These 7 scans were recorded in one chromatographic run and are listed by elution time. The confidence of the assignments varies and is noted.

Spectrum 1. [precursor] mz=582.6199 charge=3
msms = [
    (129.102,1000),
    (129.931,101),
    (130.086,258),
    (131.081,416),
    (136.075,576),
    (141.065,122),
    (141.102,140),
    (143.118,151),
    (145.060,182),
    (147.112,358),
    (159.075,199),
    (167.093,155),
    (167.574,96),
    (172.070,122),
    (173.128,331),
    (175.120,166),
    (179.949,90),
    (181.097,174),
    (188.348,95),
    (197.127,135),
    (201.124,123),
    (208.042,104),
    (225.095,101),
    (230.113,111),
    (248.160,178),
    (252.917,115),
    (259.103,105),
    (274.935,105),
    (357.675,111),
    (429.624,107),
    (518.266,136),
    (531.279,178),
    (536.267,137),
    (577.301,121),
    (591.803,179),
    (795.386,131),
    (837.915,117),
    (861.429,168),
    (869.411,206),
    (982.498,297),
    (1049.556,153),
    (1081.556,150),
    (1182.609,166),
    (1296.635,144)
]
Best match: ASGNYATVISHNPE[+57.0215]TK (more likely than not, 70%)
Interpreted peaks: 147.112 (y_1) | 248.160 (y_2) | 531.279 (y_4) | 869.411 (y_7) | 982.498 (y_8) | 1081.556 (y_9) | 1182.609 (y_10) | 591.803 (y_10^2) | 837.915 (y_15^2) | 159.075 (b_2) | 129.102 (y_1-H2O) | 130.086 (y_1-NH3) | 141.065 (b_2-H2O) | 131.081 (a_2) | 145.060 (internal SG) | 172.070 (internal GN) | 173.128 (internal TV-CO) | 201.124 (internal TV) | 259.103 (internal SGN) | 136.075 (imm Y)

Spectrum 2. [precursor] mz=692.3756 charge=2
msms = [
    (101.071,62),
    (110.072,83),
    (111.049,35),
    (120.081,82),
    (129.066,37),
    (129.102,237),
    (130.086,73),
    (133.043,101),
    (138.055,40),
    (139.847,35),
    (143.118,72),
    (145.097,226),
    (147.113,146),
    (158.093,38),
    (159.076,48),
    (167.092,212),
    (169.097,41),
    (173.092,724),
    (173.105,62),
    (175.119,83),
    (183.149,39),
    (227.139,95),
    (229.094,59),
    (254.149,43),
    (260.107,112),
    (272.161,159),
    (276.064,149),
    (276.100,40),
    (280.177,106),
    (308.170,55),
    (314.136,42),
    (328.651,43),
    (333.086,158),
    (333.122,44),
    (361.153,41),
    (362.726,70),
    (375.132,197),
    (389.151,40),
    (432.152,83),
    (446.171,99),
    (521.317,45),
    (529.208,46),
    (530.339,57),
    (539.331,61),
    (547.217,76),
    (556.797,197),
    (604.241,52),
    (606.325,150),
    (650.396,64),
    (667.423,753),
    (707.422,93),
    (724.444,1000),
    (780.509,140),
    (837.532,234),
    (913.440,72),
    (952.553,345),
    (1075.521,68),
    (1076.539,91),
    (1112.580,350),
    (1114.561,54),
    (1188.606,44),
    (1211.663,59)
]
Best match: unknown

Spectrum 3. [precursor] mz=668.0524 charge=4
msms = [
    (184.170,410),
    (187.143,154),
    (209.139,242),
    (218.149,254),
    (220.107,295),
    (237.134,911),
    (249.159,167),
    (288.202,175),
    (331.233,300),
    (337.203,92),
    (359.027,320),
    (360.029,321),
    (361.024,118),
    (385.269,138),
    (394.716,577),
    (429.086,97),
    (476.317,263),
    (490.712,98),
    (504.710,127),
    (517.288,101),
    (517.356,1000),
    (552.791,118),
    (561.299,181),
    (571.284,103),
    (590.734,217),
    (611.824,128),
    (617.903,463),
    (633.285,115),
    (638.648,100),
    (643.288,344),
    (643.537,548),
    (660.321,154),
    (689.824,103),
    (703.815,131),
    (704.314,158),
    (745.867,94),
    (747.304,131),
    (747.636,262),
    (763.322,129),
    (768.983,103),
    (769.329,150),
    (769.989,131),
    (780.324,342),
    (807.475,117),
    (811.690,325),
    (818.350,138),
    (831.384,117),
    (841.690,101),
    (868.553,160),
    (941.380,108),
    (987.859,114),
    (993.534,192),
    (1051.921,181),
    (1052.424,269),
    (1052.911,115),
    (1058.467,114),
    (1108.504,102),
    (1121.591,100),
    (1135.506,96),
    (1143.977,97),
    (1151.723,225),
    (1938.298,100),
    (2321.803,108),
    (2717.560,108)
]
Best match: VHKEC[+57.0215]C[+57.0215]H[+57.0215]GDLLEC[+57.0215]ADDRADLAK (less likely, 35%); alternatively VHKE[+57.0215]C[+57.0215]C[+57.0215]HGDLLEC[+57.0215]ADDRADLAK (less likely, 20%); alternatively VHKEC[+57.0215]C[+57.0215]HGD[+57.0215]LLEC[+57.0215]ADDRADLAK (less likely, 10%); alternatively VHK[+57.0215]EC[+57.0215]C[+57.0215]HGDLLEC[+57.0215]ADDRADLAK (less likely, 10%)
These differ only in where the modification sits.
Interpreted peaks for the first candidate: 218.149 (y_2) | 331.233 (y_3) | 337.203 (y_6^2) | 394.716 (y_7^2) | 831.384 (y_15^2) | 768.983 (y_19^3) | 811.690 (y_20^3) | 237.134 (b_2) | 504.710 (b_7^2) | 590.734 (b_9^2) | 703.815 (b_11^2) | 941.380 (b_15^2) | 780.324 (b_19^3) | 841.690 (b_21^3) | 1143.977 (y_19-H2O^2) | 209.139 (a_2) | 704.314 (b_11^2 isotope)

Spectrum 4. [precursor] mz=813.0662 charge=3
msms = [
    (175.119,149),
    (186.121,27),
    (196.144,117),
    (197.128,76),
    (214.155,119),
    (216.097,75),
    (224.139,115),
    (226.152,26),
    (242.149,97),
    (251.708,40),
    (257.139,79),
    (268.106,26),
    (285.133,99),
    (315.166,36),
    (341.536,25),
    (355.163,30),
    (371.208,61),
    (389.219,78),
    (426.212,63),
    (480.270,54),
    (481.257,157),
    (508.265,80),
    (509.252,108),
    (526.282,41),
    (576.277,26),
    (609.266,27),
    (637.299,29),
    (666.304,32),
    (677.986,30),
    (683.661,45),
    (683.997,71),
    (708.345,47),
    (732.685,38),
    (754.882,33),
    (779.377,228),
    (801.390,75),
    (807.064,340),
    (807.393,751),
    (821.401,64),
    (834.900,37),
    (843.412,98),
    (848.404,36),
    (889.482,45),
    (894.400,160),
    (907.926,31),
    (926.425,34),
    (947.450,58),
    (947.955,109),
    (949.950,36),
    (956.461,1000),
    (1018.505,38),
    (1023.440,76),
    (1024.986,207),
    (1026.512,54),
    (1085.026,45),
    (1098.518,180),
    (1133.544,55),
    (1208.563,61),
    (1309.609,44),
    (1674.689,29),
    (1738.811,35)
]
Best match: QLFHPEQLITGKEDAANNYAR + a sodium ion in place of a proton (+21.982 Da) (site open) (highly likely, 90%)
Interpreted peaks: 175.119 (y_1) | 637.299 (y_5) | 708.345 (y_6) | 779.377 (y_7) | 894.400 (y_8) | 1023.440 (y_9) | 576.277 (y_10^2) | 1208.563 (y_11) | 1309.609 (y_12) | 907.926 (y_16^2) | 956.461 (y_17^2) | 1024.986 (y_18^2) | 683.661 (y_18^3) | 1098.518 (y_19^2) | 732.685 (y_19^3) | 242.149 (b_2) | 389.219 (b_3) | 526.282 (b_4) | 1133.544 (y_10-H2O) | 947.450 (y_17-H2O^2) | 947.955 (y_17-NH3^2) | 224.139 (b_2-H2O) | 371.208 (b_3-H2O) | 508.265 (b_4-H2O) | 509.252 (b_4-NH3) | 821.401 (b_14-NH3^2) | 214.155 (a_2) | 807.064 (prec-H2O^3) | 807.393 (prec-NH3^3) | 186.121 (internal GK) | 257.139 (internal FH-CO) | 285.133 (internal FH) | 315.166 (internal GKE) | 683.997 (y_18^3 isotope)

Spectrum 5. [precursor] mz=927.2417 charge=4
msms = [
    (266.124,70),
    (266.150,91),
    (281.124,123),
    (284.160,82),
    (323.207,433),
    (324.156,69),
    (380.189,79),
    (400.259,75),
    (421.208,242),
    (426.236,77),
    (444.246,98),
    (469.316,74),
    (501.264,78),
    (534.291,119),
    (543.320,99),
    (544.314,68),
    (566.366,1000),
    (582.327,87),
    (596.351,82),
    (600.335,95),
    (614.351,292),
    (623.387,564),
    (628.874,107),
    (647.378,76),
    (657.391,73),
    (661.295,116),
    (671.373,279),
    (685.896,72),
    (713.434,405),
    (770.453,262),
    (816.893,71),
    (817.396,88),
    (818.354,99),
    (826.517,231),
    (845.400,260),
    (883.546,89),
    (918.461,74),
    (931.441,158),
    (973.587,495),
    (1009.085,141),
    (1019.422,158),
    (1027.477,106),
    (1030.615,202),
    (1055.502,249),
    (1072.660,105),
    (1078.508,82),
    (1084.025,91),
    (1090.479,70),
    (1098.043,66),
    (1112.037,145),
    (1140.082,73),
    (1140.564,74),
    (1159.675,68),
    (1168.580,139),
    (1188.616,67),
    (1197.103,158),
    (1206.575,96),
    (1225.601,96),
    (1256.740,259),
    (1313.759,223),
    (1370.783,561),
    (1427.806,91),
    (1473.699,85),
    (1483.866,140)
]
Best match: VD[+57.0215]KTVAPSTC[+57.0215]SKPTC[+57.0215]PPPELLGGPSVFIFPPKPK (less likely, 15%); alternatively VDK[+57.0215]TVAPSTC[+57.0215]SKPTC[+57.0215]PPPELLGGPSVFIFPPKPK (less likely, 10%); alternatively VDKTVAPSTC[+57.0215]SK[+57.0215]PTC[+57.0215]PPPELLGGPSVFIFPPKPK (less likely, 5%)
These differ only in where the modification sits.
Interpreted peaks for the first candidate: 469.316 (y_4) | 566.366 (y_5) | 713.434 (y_6) | 826.517 (y_7) | 973.587 (y_8) | 1072.660 (y_9) | 1159.675 (y_10) | 1256.740 (y_11) | 628.874 (y_11^2) | 1313.759 (y_12) | 657.391 (y_12^2) | 1370.783 (y_13) | 685.896 (y_13^2) | 1483.866 (y_14) | 1009.085 (y_19^2) | 501.264 (b_4) | 600.335 (b_5) | 671.373 (b_6) | 845.400 (b_15^2) | 1055.502 (b_19^2) | 1112.037 (b_20^2) | 1168.580 (b_21^2) | 1197.103 (b_22^2) | 1225.601 (b_23^2) | 817.396 (b_23^3) | 582.327 (b_5-H2O) | 266.150 (internal PSV-H2O) | 284.160 (internal PSV) | 323.207 (internal PPK) | 324.156 (internal PPE) | 421.208 (internal PPPE) | 534.291 (internal PPPEL) | 544.314 (internal PSVFI) | 647.378 (internal PPPELL) | 661.295 (internal PSTC[+57.0215]SK)

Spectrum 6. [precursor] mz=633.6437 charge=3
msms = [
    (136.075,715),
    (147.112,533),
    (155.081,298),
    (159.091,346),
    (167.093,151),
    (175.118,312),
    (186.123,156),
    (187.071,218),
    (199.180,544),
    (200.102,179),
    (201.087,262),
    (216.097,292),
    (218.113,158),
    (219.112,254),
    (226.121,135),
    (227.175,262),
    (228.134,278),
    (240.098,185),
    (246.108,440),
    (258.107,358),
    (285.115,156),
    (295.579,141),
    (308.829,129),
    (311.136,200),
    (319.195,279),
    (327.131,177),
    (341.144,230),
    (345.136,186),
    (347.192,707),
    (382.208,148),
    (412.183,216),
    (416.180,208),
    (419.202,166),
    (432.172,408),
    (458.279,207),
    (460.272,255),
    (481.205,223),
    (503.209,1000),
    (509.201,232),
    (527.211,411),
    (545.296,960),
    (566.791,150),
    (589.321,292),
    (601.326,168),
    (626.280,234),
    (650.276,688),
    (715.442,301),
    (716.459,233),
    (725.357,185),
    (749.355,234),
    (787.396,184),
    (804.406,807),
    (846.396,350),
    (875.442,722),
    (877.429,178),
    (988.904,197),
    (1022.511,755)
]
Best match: [+57.0215]-STGEAFVQFASQEIAEK (more likely than not, 75%)
Interpreted peaks: 147.112 (y_1) | 347.192 (y_3) | 460.272 (y_4) | 589.321 (y_5) | 804.406 (y_7) | 875.442 (y_8) | 1022.511 (y_9) | 246.108 (b_2) | 432.172 (b_4) | 503.209 (b_5) | 650.276 (b_6) | 749.355 (b_7) | 566.791 (y_10-H2O^2) | 285.115 (b_3-H2O) | 218.113 (a_2) | 187.071 (internal GE) | 201.087 (internal EA) | 216.097 (internal SQ) | 219.112 (internal AF) | 228.134 (internal VQ) | 240.098 (internal QE-H2O) | 258.107 (internal QE)

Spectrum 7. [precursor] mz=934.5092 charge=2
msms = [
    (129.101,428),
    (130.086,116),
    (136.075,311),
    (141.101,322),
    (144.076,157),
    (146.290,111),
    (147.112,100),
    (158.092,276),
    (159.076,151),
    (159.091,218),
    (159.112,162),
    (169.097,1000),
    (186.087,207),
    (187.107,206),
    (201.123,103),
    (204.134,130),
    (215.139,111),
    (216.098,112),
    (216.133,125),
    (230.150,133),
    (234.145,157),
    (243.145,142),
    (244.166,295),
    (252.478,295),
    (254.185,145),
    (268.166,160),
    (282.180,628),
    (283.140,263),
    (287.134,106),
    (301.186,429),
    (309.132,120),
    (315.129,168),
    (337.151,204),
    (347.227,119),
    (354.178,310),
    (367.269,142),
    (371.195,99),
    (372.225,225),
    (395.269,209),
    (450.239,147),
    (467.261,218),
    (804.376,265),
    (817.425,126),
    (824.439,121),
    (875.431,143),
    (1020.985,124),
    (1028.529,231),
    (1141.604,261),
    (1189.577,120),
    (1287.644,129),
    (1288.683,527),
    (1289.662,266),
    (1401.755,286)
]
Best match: NAPAIIFIDELDAIAPK[+57.0215] (less likely, 15%); alternatively NAPAIIFIDE[+57.0215]LDAIAPK (less likely, 10%); alternatively NAPAIIFIDELD[+57.0215]AIAPK (less likely, 5%); alternatively NAPAIIFID[+57.0215]ELDAIAPK (less likely, 5%)
These differ only in where the modification sits.
Interpreted peaks for the first candidate: 204.134 (y_1) | 301.186 (y_2) | 372.225 (y_3) | 1028.529 (y_9) | 1141.604 (y_10) | 1288.683 (y_11) | 1401.755 (y_12) | 186.087 (b_2) | 283.140 (b_3) | 354.178 (b_4) | 467.261 (b_5) | 187.107 (y_1-NH3) | 337.151 (b_4-NH3) | 450.239 (b_5-NH3) | 158.092 (a_2) | 282.180 (internal PAI) | 371.195 (internal DAIA)

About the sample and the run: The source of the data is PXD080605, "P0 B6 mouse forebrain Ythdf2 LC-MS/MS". Sample species: Mus musculus. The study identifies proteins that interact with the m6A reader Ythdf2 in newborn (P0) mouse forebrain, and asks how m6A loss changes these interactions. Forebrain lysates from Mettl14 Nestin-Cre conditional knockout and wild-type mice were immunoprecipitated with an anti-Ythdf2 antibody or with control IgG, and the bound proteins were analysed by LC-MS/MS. Sample conditions: strain: C57BL/6; material: forebrain; time: postnatal day 0; genotype: wild type; treatment: Ythdf2 antibody pull-down; extract: co-immunoprecipitation, in-gel digest. Protease: trypsin. The spectra come from Q Exactive Plus, and fragmentation was by HCD.